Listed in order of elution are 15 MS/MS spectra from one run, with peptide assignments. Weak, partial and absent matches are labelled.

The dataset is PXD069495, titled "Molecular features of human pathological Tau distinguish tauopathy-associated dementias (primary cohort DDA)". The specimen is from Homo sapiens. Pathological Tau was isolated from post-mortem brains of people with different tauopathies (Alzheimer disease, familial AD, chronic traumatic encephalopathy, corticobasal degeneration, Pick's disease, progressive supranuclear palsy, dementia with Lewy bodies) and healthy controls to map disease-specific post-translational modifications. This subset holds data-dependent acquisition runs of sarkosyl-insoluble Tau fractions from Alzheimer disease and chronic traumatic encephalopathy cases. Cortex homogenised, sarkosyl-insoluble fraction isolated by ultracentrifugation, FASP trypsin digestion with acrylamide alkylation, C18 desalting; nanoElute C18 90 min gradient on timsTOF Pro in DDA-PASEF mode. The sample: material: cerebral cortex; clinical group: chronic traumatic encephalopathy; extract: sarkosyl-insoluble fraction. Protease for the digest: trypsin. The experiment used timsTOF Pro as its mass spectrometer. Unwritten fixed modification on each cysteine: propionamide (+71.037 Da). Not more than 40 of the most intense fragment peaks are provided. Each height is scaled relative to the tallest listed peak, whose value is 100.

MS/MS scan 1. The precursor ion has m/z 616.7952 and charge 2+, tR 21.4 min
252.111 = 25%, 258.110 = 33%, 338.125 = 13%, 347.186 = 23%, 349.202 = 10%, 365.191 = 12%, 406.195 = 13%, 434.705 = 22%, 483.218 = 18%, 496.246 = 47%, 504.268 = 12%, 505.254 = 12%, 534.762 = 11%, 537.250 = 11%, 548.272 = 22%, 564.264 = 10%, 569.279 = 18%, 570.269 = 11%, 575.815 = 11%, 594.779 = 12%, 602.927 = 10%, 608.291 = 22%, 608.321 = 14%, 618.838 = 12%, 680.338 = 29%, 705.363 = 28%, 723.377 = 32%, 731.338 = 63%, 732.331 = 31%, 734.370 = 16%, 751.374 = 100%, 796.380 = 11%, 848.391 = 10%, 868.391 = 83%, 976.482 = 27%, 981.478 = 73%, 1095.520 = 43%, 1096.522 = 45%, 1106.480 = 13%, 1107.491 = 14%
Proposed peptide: HNIHYETYR
Confidence: very likely, 95%
Next best: none
Mods: none
Calculated monoisotopic mass: 1231.5734 Da
Observed mass: 1231.576 Da
Order not fixed by the main ion series: Y5-R9
Peak assignments: b2 = 252.11 | b3-H2O = 347.19 | b3 = 365.19 | y6(2+) = 434.71 | y8(2+) = 548.27 | parent-NH3(2+) = 608.29 | y5 = 731.34 | y6 = 868.39 | y7 = 981.48 | y8 = 1095.52 | y8 iso1 = 1096.52

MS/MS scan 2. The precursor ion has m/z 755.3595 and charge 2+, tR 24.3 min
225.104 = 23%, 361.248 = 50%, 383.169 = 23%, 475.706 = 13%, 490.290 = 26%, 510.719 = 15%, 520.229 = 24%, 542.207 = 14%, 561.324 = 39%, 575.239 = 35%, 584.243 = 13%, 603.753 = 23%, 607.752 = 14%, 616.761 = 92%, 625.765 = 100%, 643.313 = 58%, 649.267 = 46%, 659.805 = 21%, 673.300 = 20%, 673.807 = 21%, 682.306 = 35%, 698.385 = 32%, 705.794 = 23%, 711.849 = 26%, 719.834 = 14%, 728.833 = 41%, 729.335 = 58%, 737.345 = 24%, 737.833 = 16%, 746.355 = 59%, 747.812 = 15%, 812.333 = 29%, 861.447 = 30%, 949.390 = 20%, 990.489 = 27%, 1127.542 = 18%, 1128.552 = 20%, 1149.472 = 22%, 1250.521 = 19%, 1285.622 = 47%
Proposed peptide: SHGTHEYHAETIK
Confidence: near certain, 99%
Next best: none
Mods: none
Calculated monoisotopic mass: 1508.7008 Da
Observed mass: 1508.704 Da
Order not fixed by the main ion series: G3-T4
Peak assignments: y3 = 361.25 | b4 = 383.17 | y4 = 490.29 | b9(2+) = 510.72 | b5 = 520.23 | y5 = 561.32 | b10(2+) = 575.24 | b11-H2O(2+) = 616.76 | b11(2+) = 625.77 | y11(2+) = 643.31 | b6 = 649.27 | b12-H2O(2+) = 673.30 | b12-H2O(2+) iso1 = 673.81 | b12(2+) = 682.31 | y6 = 698.39 | y12(2+) = 711.85 | parent-H2O(2+) = 746.36 | b7 = 812.33 | y7 = 861.45 | b8 = 949.39 | y8 = 990.49 | y9 = 1127.54 | y9 iso1 = 1128.55 | b10 = 1149.47 | b11 = 1250.52 | y11 = 1285.62

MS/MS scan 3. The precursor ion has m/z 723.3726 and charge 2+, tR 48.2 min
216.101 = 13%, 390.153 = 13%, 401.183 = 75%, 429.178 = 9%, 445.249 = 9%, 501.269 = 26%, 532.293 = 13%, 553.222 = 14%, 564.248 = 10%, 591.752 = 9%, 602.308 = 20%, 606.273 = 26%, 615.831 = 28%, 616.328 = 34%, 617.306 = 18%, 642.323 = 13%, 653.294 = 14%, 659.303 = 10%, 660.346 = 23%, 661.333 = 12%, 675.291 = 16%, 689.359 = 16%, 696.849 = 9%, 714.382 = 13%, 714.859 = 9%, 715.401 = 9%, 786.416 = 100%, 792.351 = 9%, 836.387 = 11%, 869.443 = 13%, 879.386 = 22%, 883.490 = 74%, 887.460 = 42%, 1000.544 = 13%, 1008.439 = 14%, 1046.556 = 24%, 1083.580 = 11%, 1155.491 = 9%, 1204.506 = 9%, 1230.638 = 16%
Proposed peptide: SQFT(-18.01)ITPGSEQIR
Confidence: very likely, 90%
Next best: none
Mods: dehydration on T4
Calculated monoisotopic mass: 1444.7310 Da
Observed mass: 1444.731 Da
Order not fixed by the main ion series: S1-Q2, G8-R13
Peak assignments: b2 = 216.10 | b4-NH3 = 429.18 | y11(2+) = 615.83 | y11(2+) iso1 = 616.33 | b6-H2O = 642.32 | b6 = 660.35 | y6 = 689.36 | parent-H2O(2+) = 714.38 | parent-NH3(2+) = 714.86 | y7 = 786.42 | y8-H2O = 869.44 | y8 = 887.46 | y9 = 1000.54 | y10 = 1083.58 | y11 = 1230.64

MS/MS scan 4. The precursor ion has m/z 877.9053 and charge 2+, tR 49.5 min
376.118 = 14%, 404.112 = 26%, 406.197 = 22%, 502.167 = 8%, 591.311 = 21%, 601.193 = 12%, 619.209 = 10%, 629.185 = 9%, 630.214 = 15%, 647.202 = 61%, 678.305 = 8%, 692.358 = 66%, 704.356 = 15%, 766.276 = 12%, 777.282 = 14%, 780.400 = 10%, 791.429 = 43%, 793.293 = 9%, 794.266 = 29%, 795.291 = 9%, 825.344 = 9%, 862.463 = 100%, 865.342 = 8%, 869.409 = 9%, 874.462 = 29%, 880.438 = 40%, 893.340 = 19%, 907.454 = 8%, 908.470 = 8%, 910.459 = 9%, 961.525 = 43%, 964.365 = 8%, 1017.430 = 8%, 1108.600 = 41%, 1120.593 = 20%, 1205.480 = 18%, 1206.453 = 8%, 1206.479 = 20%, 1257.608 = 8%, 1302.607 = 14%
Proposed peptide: (+27.99)-MDENEFVAVTSTNAAK
Confidence: long shot, 35%
Next best: none
Observed mass: 1753.796 Da
Peak assignments: a3 = 376.12 | b3 = 404.11 | y6 = 591.31 | b5-H2O = 629.19 | b5 = 647.20 | y7 = 692.36 | a6 = 766.28 | y8 = 791.43 | b6 = 794.27 | y9 = 862.46 | a7 = 865.34 | b7 = 893.34 | y10 = 961.53 | b8 = 964.37 | y11 = 1108.60

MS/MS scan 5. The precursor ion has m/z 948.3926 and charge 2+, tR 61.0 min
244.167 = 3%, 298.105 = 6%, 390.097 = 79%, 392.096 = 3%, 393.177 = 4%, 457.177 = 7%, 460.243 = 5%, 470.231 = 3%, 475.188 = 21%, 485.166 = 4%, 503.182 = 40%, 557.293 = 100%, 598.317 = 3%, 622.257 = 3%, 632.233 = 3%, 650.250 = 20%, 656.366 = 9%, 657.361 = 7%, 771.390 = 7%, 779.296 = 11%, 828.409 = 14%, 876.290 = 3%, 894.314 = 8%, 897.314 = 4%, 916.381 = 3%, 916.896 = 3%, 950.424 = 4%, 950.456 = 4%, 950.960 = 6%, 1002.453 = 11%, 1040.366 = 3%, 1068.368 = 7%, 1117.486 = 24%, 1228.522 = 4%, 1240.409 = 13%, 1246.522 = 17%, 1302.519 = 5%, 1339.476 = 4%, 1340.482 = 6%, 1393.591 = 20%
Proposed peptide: (+27.99)-DDMIFEDCGDVPSEPK
Confidence: very likely, 85%
Next best: none
Mods: formylation on the N-terminus
Calculated monoisotopic mass: 1894.7601 Da
Observed mass: 1894.771 Da
Order not fixed by the main ion series: D1-M3, S13-E14, P15-K16
Peak assignments: y2 = 244.17 | b3 = 390.10 | y4 = 460.24 | a4 = 475.19 | b4-H2O = 485.17 | b4 = 503.18 | y5 = 557.29 | a5 = 622.26 | b5-H2O = 632.23 | b5 = 650.25 | y6 = 656.37 | y7 = 771.39 | b6 = 779.30 | y8 = 828.41 | b7 = 894.31 | y9 = 1002.45 | a8 = 1040.37 | b8 = 1068.37 | y10 = 1117.49 | y11-H2O = 1228.52 | b10 = 1240.41 | y11 = 1246.52 | b11 = 1339.48 | b11 iso1 = 1340.48 | y12 = 1393.59

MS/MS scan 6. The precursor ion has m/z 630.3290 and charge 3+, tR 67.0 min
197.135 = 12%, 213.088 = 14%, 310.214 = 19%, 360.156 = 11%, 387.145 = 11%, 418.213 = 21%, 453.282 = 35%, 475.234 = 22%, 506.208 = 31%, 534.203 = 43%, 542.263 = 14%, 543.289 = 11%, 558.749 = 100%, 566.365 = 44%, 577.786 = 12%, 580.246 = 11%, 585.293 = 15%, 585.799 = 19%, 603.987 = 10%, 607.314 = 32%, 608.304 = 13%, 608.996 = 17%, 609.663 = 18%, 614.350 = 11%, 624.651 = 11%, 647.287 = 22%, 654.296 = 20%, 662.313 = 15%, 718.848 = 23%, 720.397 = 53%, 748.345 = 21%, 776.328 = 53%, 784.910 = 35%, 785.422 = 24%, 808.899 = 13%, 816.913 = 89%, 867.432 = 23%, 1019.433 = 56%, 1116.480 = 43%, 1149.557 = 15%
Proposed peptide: AGKPVICAT(-18.01)QM(+15.99)LESMIK
Confidence: toss-up, 40%
Next best: none
Observed mass: 1887.965 Da
Peak assignments: internal PVI = 310.21 | b5 = 453.28 | b6 = 566.37 | b11(2+) = 585.29 | b11(2+) iso1 = 585.80 | y5 = 607.31 | parent-CH4SO(3+) = 609.00 | parent-NH3(3+) = 624.65 | y11(2+) = 662.31 | y12(2+) = 718.85 | y6 = 720.40 | y14-CH4SO(2+) = 784.91 | y14(2+) = 816.91 | y7 = 867.43 | y10 = 1149.56

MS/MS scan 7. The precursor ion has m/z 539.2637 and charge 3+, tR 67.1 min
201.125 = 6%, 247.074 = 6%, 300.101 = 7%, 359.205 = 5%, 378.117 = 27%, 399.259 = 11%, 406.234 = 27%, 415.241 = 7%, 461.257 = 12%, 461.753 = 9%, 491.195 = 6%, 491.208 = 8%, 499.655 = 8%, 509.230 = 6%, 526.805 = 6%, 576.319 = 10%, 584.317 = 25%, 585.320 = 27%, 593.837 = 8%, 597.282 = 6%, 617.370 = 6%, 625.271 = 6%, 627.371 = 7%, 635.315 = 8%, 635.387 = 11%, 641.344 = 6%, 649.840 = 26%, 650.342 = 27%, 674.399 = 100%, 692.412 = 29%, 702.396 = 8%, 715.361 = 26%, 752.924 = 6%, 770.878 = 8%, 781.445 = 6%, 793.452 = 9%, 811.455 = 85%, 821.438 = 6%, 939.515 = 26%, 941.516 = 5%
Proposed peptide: no confident match
Observed mass: 1614.769 Da

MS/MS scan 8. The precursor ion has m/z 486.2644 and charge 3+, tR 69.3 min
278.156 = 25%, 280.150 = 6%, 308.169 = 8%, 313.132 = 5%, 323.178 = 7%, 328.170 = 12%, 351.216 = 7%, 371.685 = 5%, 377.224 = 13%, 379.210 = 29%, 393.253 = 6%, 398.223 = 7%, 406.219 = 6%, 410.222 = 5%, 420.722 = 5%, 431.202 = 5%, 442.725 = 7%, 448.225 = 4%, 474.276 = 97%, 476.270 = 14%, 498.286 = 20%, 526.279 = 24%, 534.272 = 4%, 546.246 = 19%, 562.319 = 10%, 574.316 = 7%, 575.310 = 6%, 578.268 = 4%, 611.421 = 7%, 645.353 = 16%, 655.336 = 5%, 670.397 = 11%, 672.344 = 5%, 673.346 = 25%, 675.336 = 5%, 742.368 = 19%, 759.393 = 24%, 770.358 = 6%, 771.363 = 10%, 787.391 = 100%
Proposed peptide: AGLHFFNPVPVMK
Confidence: near certain, 99%
Next best: none
Mods: none
Calculated monoisotopic mass: 1455.7697 Da
Observed mass: 1455.771 Da
Order not fixed by the main ion series: A1-H4, M12-K13
Peak assignments: y2 = 278.16 | b6-H2O(2+) = 328.17 | a4 = 351.22 | y3 = 377.22 | b4 = 379.21 | internal PVPV = 393.25 | b8(2+) = 442.73 | y4 = 474.28 | a5 = 498.29 | b5 = 526.28 | internal HFFN = 546.25 | a6 = 645.35 | b6-H2O = 655.34 | y6 = 670.40 | b6 = 673.35 | a7 = 759.39 | b7-NH3 = 770.36 | b7 = 787.39

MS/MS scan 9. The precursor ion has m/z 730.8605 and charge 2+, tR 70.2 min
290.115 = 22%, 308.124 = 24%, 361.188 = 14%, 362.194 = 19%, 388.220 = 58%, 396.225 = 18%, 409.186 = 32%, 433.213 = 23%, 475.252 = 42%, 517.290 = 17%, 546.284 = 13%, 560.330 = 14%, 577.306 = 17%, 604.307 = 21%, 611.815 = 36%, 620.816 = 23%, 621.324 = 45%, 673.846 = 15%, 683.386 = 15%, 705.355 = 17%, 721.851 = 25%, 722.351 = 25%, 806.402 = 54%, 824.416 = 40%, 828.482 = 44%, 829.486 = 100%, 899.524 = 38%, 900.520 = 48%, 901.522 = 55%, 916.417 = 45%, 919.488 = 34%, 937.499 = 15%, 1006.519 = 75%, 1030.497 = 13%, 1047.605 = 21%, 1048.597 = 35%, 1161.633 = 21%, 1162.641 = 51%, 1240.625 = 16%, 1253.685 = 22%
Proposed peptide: GYSFSLTT(-18.01)FSPSGK
Confidence: toss-up, 50%
Next best: GYSFS(-18.01)LTTFSPSGK (long shot, 15%); GYSFSLTTFS(-18.01)PSGK (long shot, 5%)
The site of the modification is ambiguous.
Observed mass: 1459.706 Da
Peak assignments, assuming the first: b3-H2O = 290.12 | b3 = 308.12 | y4 = 388.22 | y5 = 475.25 | y11(2+) = 577.31 | y6-H2O = 604.31 | y12-H2O(2+) = 611.82 | y12(2+) = 620.82 | y7 = 705.36 | parent-H2O(2+) = 721.85 | parent-NH3(2+) = 722.35 | y8 = 806.40 | y9 = 919.49 | y10 = 1006.52 | y12 = 1240.63

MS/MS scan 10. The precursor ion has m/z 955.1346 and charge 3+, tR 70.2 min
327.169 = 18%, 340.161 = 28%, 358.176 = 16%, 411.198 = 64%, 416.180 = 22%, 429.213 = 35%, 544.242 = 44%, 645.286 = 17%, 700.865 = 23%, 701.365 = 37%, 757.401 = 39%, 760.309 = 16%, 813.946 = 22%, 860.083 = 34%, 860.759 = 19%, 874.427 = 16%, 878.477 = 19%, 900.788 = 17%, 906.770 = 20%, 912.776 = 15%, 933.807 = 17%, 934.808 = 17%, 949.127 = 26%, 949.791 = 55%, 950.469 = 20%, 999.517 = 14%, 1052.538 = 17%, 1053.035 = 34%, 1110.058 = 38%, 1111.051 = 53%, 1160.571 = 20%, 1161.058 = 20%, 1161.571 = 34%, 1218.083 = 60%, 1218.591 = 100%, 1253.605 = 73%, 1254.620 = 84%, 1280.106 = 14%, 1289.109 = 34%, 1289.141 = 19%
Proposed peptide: GAGTAADTDM(+15.99)TTQLISSNLELHSLSTGR
Confidence: very likely, 90%
Next best: none
Mods: oxidation on M10
Calculated monoisotopic mass: 2862.3665 Da
Observed mass: 2862.382 Da
Order not fixed by the main ion series: G1-T4, M10-Q13, S16-L19, E20-L21, H22-R28
Peak assignments: b5-H2O = 340.16 | b5 = 358.18 | b6-H2O = 411.20 | b6 = 429.21 | b7 = 544.24 | b8 = 645.29 | y13(2+) = 700.87 | y13(2+) iso1 = 701.37 | y7 = 757.40 | b9 = 760.31 | y15(2+) = 813.95 | parent-H2O(3+) = 949.13 | y9 = 999.52 | y19(2+) = 1052.54 | y19(2+) iso1 = 1053.04 | y20(2+) = 1110.06 | y21(2+) = 1160.57 | y22(2+) = 1218.08 | y22(2+) iso1 = 1218.59 | y23(2+) = 1253.61 | y24-H2O(2+) = 1280.11 | y24(2+) = 1289.14

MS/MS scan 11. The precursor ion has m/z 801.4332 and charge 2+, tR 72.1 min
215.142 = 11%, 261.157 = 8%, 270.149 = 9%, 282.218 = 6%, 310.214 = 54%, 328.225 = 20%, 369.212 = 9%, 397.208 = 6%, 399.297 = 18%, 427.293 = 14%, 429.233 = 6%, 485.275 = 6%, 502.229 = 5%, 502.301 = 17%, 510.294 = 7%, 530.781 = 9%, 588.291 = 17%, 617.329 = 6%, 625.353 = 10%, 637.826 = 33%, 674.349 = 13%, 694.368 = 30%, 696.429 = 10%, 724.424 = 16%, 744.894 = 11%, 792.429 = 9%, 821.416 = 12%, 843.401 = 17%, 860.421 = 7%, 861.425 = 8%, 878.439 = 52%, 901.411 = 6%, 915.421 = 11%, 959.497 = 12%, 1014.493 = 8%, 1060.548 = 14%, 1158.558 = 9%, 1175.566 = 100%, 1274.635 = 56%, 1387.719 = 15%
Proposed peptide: LTIVDT(-18.01)VGFGDQINK
Confidence: toss-up, 60%
Next best: none
Observed mass: 1600.852 Da
Peak assignments: b2 = 215.14 | y2 = 261.16 | b3-H2O = 310.21 | b3 = 328.23 | internal VDT(-18.01)V = 397.21 | a4 = 399.30 | b4 = 427.29 | internal TIVD = 429.23 | y4-NH3 = 485.28 | y4 = 502.30 | y10(2+) = 530.78 | y11(2+) = 588.29 | y5 = 617.33 | b6 = 625.35 | y12(2+) = 637.83 | y6 = 674.35 | y13(2+) = 694.37 | a7 = 696.43 | b7 = 724.42 | y14(2+) = 744.89 | parent-H2O(2+) = 792.43 | y7 = 821.42 | y8-H2O = 860.42 | y8-NH3 = 861.43 | y8 = 878.44 | y9-H2O = 959.50 | y10 = 1060.55 | y11-NH3 = 1158.56 | y11 = 1175.57 | y12 = 1274.64 | y13 = 1387.72

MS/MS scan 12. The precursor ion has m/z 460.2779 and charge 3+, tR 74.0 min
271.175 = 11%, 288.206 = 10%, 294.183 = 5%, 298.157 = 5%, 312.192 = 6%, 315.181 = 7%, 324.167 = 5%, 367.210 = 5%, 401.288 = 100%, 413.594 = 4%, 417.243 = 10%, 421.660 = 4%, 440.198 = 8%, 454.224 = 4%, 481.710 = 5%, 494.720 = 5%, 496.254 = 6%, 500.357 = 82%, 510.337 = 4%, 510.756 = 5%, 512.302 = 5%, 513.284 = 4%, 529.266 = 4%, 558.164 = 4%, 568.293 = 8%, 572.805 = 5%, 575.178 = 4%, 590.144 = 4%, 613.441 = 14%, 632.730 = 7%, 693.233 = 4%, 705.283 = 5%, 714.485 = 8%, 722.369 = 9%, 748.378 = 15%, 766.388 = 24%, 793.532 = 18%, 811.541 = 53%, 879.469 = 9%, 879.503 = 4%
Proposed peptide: D(-18.01)GVWKPTLVILR
Confidence: very likely, 85%
Next best: none
Mods: dehydration on D1
Calculated monoisotopic mass: 1377.8133 Da
Observed mass: 1377.812 Da
Order not fixed by the main ion series: D1-W4, L11-R12
Peak assignments: y2-NH3 = 271.18 | y2 = 288.21 | internal PTL-H2O = 294.18 | internal PTL = 312.19 | internal WK = 315.18 | b6-H2O(2+) = 324.17 | y3 = 401.29 | b4 = 440.20 | y4 = 500.36 | internal WKPT = 513.28 | b5 = 568.29 | y5 = 613.44 | y6 = 714.49 | b7-H2O = 748.38 | b7 = 766.39 | y7-H2O = 793.53 | y7 = 811.54 | b8 = 879.47

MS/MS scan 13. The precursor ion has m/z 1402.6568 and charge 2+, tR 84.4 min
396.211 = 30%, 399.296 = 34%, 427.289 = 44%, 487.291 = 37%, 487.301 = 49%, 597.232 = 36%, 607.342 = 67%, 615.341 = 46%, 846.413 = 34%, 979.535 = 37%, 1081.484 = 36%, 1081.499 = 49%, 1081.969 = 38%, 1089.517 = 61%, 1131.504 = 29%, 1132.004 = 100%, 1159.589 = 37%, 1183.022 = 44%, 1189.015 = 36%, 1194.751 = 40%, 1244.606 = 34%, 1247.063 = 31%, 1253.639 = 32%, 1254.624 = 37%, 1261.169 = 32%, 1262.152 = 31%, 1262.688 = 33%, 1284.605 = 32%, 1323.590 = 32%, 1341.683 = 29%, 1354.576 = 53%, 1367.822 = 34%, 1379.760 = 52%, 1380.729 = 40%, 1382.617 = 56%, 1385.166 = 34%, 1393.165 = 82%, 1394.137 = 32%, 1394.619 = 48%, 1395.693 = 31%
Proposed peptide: LTVIDTPGFGDQINN(+0.98)ENCWEPIEK
Confidence: long shot, 35%
Next best: LTVIDTPGFGDQIN(+0.98)NENCWEPIEK (long shot, 25%)
The site of the modification is ambiguous.
Observed mass: 2803.299 Da
Peak assignments, assuming the first: a4 = 399.30 | b4 = 427.29 | y5 = 615.34 | y18(2+) = 1081.48 | y8 = 1089.52 | y19(2+) = 1132.00 | b12 = 1244.61 | parent-NH3(2+) = 1394.14

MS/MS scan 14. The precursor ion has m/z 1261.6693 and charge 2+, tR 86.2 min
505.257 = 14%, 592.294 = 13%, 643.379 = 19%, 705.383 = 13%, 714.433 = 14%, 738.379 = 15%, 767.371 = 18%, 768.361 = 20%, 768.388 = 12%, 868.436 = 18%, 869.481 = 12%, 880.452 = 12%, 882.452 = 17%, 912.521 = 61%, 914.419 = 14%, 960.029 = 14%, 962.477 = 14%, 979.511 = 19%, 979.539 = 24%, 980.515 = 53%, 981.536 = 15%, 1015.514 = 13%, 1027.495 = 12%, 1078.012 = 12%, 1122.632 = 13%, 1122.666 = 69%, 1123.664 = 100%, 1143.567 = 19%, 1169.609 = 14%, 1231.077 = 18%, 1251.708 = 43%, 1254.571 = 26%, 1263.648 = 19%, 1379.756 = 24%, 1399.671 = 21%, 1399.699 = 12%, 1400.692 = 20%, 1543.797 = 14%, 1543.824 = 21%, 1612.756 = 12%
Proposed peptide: LAQQYYLVYQ(+0.98)EPIPTAQLVQR
Confidence: long shot, 30%
Next best: LAQQ(+0.98)YYLVYQEPIPTAQLVQR (long shot, 15%); LAQQYYLVYQEPIPTAQLVQR with an M+1 precursor (long shot, 10%); LAQ(+0.98)QYYLVYQEPIPTAQLVQR (long shot, 5%)
Observed mass: 2521.324 Da
Peak assignments, assuming the first: y5 = 643.38 | y6 = 714.43 | b6 = 767.37 | y15-H2O(2+) = 869.48 | b7 = 880.45 | y8 = 912.52 | y16(2+) = 960.03 | b8 = 979.51 | y10 = 1122.67 | y19(2+) = 1169.61 | y11 = 1251.71 | b11 = 1400.69 | y13 = 1543.82

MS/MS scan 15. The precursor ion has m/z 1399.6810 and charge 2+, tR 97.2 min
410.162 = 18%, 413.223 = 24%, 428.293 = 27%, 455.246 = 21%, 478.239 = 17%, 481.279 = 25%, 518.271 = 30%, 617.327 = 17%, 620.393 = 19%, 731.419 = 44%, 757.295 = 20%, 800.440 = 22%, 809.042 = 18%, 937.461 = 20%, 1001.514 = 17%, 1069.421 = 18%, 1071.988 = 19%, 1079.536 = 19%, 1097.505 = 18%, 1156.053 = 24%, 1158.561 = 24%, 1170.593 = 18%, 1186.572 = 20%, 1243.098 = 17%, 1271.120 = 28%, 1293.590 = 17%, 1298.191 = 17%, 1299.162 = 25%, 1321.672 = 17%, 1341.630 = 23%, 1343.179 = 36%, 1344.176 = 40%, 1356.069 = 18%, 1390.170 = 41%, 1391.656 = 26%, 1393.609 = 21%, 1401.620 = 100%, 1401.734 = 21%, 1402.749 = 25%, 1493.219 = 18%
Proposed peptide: IVEFLQSFDEITAM(+15.99)TGDGVN(+0.98)DAPALK
Confidence: toss-up, 45%
Next best: none
Observed mass: 2797.347 Da
Peak assignments: y4 = 428.29 | b9 = 1079.54 | y12 = 1158.56 | y24(2+) = 1293.59 | b11 = 1321.67